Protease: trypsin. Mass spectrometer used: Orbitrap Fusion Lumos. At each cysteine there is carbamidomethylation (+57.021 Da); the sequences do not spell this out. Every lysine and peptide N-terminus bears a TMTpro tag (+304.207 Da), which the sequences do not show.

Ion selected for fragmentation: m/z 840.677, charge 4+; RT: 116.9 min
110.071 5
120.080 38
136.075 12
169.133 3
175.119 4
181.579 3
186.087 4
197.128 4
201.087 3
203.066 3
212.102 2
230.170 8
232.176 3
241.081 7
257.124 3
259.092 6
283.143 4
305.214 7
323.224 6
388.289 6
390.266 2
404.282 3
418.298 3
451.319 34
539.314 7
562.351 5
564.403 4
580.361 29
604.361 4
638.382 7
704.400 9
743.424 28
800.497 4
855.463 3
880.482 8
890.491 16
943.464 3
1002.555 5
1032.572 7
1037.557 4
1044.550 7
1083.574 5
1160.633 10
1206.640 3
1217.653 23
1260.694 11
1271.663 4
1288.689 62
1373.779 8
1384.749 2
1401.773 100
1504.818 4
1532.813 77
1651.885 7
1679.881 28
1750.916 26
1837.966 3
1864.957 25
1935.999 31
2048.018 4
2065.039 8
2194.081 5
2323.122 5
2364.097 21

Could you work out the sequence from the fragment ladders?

Precursor neutral mass is 3358.679 Da (m/z 840.677, charge state 4+).

The y-ion series, read from the C-terminus, with a start of 19.018 (water plus a proton):
y1 451.319: +432.301 = K(+304.21)
y2 580.361: +129.042 = E
y3 743.424: +163.063 = Y
y4 890.491: +147.067 = F
y5 1037.557: +147.066 = F
Last y ion to MH+: 2322.13 = residues not identified by this step

b ladder as read from the N-terminus, with a proton (1.007) as the base:
b(n) 704.400: +703.393 = residues not identified by this step
b(n) 1032.572: +328.172 = residues not identified by this step
b(n) 1160.633: +128.061 = Q
b(n) 1217.653: +57.020 = G
b(n) 1288.689: +71.036 = A
b(n) 1401.773: +113.084 = L/I
b(n) 1532.813: +131.040 = M
b(n) 1679.881: +147.068 = F
b(n) 1750.916: +71.035 = A
b(n) 1864.957: +114.041 = N
b(n) 1935.999: +71.042 = A
b(n) 2065.039: +129.040 = E
b(n) 2194.081: +129.042 = E
b(n) 2323.122: +129.041 = E

These steps get as far as <gap 703.393><gap 328.172>QGALMFANAEEEFFYEK, leaving the gaps open. Leu and Ile weigh the same, so both are written L.

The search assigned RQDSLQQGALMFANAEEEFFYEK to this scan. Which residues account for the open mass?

703.393 = [+304.2071]-RQD (calculated 703.394)
328.172 = SLQ (calculated 328.175)
Whole peptide: calculated 3358.679 Da, measured 3358.679.

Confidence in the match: firm, 99%
Matched peaks:
  120.080 imm(F)
  136.075 imm(Y)
  186.087 internal QG
  201.087 internal AE
  203.066 internal DS
  241.081 internal EE-H2O
  257.124 internal QQ
  259.092 internal EE
  305.214 tag ion
  451.319 y1+
  562.351 y2-H2O+
  580.361 y2+
  704.400 b3+
  743.424 y3+
  890.491 y4+
  1032.572 b6+
  1037.557 y5+
  1160.633 b7+
  1217.653 b8+
  1260.694 a9+
  1271.663 b9-NH3+
  1288.689 b9+
  1373.779 a10+
  1384.749 b10-NH3+
  1401.773 b10+
  1504.818 a11+
  1532.813 b11+
  1651.885 a12+
  1679.881 b12+
  1750.916 b13+
  1864.957 b14+
  1935.999 b15+
  2048.018 b16-NH3+
  2065.039 b16+
  2194.081 b17+
  2323.122 b18+